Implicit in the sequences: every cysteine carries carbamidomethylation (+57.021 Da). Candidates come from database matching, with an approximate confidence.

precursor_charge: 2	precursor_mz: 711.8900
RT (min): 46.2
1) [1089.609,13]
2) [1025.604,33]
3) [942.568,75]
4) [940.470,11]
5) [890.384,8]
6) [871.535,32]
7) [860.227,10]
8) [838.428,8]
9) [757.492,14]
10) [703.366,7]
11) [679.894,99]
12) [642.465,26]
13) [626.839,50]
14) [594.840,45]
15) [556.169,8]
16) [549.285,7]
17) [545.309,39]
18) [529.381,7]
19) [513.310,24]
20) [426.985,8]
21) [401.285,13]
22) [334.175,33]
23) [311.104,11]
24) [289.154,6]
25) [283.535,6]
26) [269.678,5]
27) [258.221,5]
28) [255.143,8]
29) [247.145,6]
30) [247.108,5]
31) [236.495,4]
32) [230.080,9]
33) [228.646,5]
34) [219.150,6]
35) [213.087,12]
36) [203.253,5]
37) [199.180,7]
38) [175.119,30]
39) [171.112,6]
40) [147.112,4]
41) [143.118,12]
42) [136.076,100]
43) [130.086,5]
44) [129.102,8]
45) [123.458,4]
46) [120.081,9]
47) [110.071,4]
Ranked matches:
#1 GLYM[+15.9949]ANDLKLLR, probability 99%
Molecular formula: C63H107N17O18S
Theoretical neutral mass: 1421.7701 Da
Precursor error: -3.2 ppm
Cleavages seen: 9 of 11
Protein's organism: Homo sapiens
Observed mass: 1421.765 Da
Stretches of unproven order: G1-L2
Matched peaks:
ion	m/z
y1	175.119
y3	401.285
y4	529.381
y5	642.465
y6	757.492
y7	871.535
y8	942.568
y9	1089.609
y9(2+)	545.309
y10(2+)	626.839
b2	171.112
b3	334.175
y9-64	1025.604
y9-64(2+)	513.310
y10-64(2+)	594.840
a2	143.118
precursor-64(2+)	679.894
internal YM[+15.9949]	311.104
imm. Y	136.076

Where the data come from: The sample comes from Homo sapiens. Cleavage enzyme: trypsin. The technique used to fragment the peptides was HCD.